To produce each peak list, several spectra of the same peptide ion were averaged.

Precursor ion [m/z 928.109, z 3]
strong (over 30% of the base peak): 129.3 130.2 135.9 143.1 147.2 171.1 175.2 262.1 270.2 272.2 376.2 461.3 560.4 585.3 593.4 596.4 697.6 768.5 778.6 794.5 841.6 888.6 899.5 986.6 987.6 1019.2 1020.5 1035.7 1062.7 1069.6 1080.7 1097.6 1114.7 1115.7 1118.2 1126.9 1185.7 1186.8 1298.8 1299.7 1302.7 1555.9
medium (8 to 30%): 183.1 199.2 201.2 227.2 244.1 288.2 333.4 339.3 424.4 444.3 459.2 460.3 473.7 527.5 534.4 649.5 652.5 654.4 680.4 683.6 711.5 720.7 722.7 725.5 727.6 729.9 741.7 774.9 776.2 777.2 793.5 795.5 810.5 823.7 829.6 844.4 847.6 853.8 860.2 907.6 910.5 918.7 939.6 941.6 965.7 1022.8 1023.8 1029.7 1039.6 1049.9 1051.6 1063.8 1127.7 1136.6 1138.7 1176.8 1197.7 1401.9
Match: GLVTC[+57.0215]NTC[+57.0215]TGYGSLLAQSMAHVQWK
Assignment confidence: 0.99
Bonds covered: 18 of 24 | Residues the ladder does not order: G1-V3, T4-C5, C8-T9, G12-L14
Ions assigned: 147.2: y1, 270.2: b3, 333.4: y2, 444.3: y3-NH3, 461.3: y3, 560.4: y4, 680.4: y5-NH3, 697.6: y5, 768.5: y6, 778.6: y14(2+), 860.2: y15(2+), 888.6: y16(2+), 899.5: y7, 986.6: y8, 987.6: y8 M+1, 1019.2: y18(2+), 1069.6: y19(2+), 1114.7: y9, 1115.7: y9 M+1, 1126.9: y20(2+), 1185.7: y10, 1186.8: y10 M+1, 1197.7: y21-H2O(2+), 1298.8: y11, 1299.7: y11 M+1, 1555.9: y14

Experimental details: Taxon: Zea mays. For these spectra the fragmentation method was HCD. Expect fragment mass errors of up to 0.5 m/z.